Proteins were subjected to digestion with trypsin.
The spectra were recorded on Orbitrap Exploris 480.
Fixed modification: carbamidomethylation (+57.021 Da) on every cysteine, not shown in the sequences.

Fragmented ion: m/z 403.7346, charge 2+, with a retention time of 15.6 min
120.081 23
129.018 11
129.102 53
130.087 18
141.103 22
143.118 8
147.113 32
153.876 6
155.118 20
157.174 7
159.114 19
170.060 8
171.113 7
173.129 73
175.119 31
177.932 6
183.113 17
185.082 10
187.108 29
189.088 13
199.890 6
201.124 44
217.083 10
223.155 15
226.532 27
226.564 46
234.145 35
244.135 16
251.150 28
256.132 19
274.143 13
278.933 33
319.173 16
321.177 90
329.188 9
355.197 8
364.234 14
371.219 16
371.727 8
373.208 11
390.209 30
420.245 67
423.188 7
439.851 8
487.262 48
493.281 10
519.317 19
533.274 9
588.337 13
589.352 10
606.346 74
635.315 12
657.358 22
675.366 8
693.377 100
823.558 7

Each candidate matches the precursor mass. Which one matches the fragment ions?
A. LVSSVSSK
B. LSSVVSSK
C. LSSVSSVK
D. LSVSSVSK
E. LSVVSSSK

B: LSSVVSSK.

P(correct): 0.99
Marked peaks: 129.10 (y1-H2O); 130.09 (y1-NH3); 147.11 (y1); 159.11 (int SV-CO); 173.13 (a2); 183.11 (b2-H2O); 187.11 (int SV); 201.12 (b2); 234.15 (y2); 321.18 (y3); 373.21 (int SSVV); 420.25 (y4); 519.32 (y5); 588.34 (y6-H2O); 606.35 (y6); 675.37 (y7-H2O); 693.38 (y7)